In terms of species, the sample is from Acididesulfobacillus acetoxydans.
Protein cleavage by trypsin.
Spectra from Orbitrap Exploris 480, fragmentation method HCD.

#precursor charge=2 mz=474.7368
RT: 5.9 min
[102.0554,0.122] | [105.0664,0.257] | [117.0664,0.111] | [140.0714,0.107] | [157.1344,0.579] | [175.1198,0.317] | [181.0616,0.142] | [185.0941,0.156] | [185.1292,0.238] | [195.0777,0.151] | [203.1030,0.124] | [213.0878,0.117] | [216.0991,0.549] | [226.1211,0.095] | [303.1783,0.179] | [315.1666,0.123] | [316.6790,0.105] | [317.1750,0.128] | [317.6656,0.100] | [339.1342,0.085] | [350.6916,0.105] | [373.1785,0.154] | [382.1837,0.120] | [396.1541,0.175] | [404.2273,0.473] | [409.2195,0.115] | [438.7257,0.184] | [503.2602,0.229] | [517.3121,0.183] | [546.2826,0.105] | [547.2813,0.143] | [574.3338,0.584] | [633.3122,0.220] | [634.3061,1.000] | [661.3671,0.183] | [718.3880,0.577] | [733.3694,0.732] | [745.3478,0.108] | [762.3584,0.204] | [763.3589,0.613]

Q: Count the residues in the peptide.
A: Its length is 8 residues.

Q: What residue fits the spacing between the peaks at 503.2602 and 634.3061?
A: gap=131.0459; residue=methionine (M); residue mass=131.0405

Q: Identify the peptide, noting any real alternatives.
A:
1. SQVMAEQR | 99%

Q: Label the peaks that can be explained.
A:
- 102.06: immonium E
- 175.12: y_1
- 216.10: b_2
- 303.18: y_2
- 315.17: b_3
- 503.26: y_4
- 634.31: y_5
- 733.37: y_6

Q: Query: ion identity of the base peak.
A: mz=634.3061; ion=y_5; description=the last 5 residues (MAEQR), charge 1+

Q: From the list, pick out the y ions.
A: y1, y2, y4, y5 and y6.

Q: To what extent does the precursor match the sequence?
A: Calculated m/z: 474.7320; error: +10.1 ppm.